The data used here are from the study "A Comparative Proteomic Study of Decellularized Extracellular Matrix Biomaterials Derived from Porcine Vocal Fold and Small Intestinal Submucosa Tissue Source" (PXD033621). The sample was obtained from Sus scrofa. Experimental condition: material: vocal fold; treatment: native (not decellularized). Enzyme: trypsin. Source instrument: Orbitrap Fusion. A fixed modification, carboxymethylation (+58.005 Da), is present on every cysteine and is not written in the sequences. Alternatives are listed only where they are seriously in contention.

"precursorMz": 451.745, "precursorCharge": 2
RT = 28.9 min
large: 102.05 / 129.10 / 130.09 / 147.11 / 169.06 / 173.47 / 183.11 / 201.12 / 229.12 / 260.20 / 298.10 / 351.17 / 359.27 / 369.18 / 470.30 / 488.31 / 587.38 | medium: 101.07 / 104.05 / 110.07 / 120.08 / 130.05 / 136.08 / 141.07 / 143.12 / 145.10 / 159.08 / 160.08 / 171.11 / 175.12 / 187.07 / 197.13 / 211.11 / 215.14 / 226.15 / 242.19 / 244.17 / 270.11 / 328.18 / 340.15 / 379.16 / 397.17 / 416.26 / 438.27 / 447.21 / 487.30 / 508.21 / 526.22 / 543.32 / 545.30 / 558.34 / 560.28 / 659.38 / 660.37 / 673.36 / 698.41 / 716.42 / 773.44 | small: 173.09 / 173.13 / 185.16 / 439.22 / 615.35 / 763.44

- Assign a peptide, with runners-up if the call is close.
  EGEVEVLK (99%)

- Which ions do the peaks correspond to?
  488.31 is y4; 147.11 is y1; 260.20 is y2; 587.38 is y5; 359.27 is y3; 129.10 is y1-H2O; 201.12 is internal-EV-CO; 229.12 is internal-EV; 169.06 is b2-H2O; 130.09 is y1-NH3; 298.10 is b3-H2O; 470.30 is y4-H2O; 102.05 is a1; 397.17 is b4-H2O; 526.22 is b5-H2O; 328.18 is internal-VEV; 716.42 is y6; 698.41 is y6-H2O; 773.44 is y7; 187.07 is b2; 159.08 is a2; 242.19 is y2-H2O; 211.11 is internal-EV-H2O

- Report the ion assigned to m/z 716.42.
  Ion y6 is the peak at m/z 716.42: the last 6 residues (EVEVLK), charge 1+.

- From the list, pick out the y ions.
  y1, y2, y3, y4, y5, y6 and y7.

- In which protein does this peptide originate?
  Caveolae associated protein 1 (A0A8D1CV09), residues 398 to 405 (not unique: other genes encoding it, 5).